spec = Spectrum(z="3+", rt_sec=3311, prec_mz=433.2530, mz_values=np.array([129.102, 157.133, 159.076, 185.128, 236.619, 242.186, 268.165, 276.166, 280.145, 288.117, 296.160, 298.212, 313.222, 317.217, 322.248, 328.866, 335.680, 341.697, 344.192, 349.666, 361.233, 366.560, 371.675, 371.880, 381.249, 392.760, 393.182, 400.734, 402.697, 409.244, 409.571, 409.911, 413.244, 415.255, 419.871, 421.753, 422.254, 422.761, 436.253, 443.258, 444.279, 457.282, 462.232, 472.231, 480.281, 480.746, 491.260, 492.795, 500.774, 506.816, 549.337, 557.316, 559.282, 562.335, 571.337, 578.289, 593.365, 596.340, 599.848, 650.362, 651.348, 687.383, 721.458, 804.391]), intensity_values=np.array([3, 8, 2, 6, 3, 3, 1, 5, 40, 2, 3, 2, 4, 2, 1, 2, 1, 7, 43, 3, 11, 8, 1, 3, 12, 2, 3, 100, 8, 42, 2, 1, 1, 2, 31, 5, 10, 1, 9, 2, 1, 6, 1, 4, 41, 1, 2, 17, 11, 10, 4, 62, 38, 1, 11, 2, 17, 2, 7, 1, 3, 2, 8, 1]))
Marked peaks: 276.166 -> y2, 462.232 -> y4, 559.282 -> y5, 280.145 -> y5 2+, 687.383 -> y6, 344.192 -> y6 2+, 400.734 -> y7 2+, 436.253 -> y8 2+, 492.795 -> y9 2+, 328.866 -> y9 3+, 549.337 -> y10 2+, 366.560 -> y10 3+, 335.680 -> y6-NH3 2+, 296.160 -> b3-H2O, 409.244 -> b4-H2O, 480.281 -> b5-H2O, 593.365 -> b6-H2O, 721.458 -> b7-H2O, 361.233 -> b7-H2O 2+, 157.133 -> int AL-CO, 185.128 -> int AL, 242.186 -> int LK, 288.117 -> int GET, 298.212 -> int ALL, 313.222 -> int ALK
Ranking:
  Q[+0.9840]ALLALKPGETR, probability 99%
PTMs: deamidation on Q1
Bonds covered: 8 of 11
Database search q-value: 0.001
Stretches of unproven order: Q1-A2, G9-E10, T11-R12

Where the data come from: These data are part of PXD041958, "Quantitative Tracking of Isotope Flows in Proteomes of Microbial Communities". Conditions of this sample: organism: acid mine drainage microbial community; material: biofilm; time: time point 0; setting: laboratory bioreactor, 40 °C, aerobic. For digestion, trypsin was used. Fragmentation: CID; instrument: LTQ Orbitrap Velos.